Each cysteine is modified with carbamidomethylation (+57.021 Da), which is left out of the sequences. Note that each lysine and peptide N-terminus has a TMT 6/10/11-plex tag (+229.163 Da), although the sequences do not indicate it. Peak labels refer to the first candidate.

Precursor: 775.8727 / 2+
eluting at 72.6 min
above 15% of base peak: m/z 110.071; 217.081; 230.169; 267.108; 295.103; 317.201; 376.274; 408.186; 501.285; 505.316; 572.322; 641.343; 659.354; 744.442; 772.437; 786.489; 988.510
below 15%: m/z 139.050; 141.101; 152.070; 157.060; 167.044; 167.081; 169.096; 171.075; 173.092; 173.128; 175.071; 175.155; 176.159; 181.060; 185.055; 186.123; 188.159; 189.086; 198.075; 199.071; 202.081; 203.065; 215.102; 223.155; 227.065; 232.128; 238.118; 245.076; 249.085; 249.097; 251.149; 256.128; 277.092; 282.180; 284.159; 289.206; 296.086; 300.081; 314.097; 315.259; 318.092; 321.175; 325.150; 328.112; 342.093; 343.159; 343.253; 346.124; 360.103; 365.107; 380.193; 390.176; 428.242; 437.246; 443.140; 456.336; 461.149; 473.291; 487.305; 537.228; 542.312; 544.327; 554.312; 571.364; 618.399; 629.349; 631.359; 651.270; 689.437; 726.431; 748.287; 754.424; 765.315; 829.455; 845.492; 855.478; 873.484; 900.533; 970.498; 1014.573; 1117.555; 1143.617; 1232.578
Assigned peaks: 659.354: b5, 230.169: cleaved tag, 641.343: b5-H2O, 572.322: b4, 317.201: b1, 772.437: b6, 501.285: b3, 744.442: a6, 988.510: b8, 631.359: a5, 544.327: a4, 289.206: a1, 215.102: y2-NH3, 873.484: b7, 754.424: b6-H2O, 256.128: PSA internal, 232.128: y2, 360.103: DED internal, 855.478: b7-H2O, 1232.578: b10, 554.312: b4-H2O, 346.124: TDE internal, 238.118: PSA-H2O internal, 473.291: a3, 343.159: PSAS internal, 970.498: b8-H2O, 461.149: TDED internal, 328.112: TDE-H2O internal, 845.492: a7, 1117.555: b9, 342.093: DED-H2O internal
Shortlist:
  SPSASITDEDSNV | 99%
Modified residues: only the fixed ones | Formula: C60[13C]4H104N15[15N]O28 | Calculated mass: 1549.7311 Da | Precursor error: -0.1 ppm | Bonds covered: 10 of 12 | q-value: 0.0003 | Source protein: Liprin-beta-1 (PPFIBP1, Q86W92) | Measured neutral mass: 1549.731 Da | Order not shown by the fragments: P2-S3, N12-V13

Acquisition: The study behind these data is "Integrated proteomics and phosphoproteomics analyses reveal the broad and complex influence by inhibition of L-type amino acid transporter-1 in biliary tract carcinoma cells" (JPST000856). The material is from Homo sapiens. Experimental condition: strain: KKU-100; material: biliary tract cancer cells; extract: whole proteome. The peptides come from proteins digested with trypsin. Analysis was carried out on Q Exactive.